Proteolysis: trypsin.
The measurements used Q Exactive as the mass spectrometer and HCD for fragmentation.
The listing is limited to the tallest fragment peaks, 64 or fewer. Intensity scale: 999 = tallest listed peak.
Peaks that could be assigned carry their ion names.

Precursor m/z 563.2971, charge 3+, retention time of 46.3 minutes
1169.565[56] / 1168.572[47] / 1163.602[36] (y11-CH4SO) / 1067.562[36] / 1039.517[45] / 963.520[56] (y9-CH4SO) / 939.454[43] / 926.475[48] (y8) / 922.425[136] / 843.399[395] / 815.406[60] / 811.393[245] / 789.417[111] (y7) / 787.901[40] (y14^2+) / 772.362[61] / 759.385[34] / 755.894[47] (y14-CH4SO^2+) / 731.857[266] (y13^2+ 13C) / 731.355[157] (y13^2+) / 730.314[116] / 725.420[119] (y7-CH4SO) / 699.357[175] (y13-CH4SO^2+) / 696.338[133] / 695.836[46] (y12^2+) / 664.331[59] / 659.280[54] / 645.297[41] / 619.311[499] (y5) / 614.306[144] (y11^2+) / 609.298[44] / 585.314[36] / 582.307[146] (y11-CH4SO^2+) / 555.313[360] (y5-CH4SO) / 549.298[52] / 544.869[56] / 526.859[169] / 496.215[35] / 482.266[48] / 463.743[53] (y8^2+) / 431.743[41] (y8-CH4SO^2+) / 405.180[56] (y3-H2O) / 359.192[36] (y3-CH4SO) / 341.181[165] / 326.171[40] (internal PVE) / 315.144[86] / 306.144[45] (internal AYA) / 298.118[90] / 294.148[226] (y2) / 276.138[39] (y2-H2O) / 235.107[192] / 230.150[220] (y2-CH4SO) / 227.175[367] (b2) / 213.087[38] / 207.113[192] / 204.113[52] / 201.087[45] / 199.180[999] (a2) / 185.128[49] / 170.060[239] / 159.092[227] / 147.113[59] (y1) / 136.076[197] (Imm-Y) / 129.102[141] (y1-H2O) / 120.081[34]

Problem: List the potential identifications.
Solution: {"LLAYAETHGIPVEM[+15.9949]K": "99%"}

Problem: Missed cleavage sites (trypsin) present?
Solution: It has none.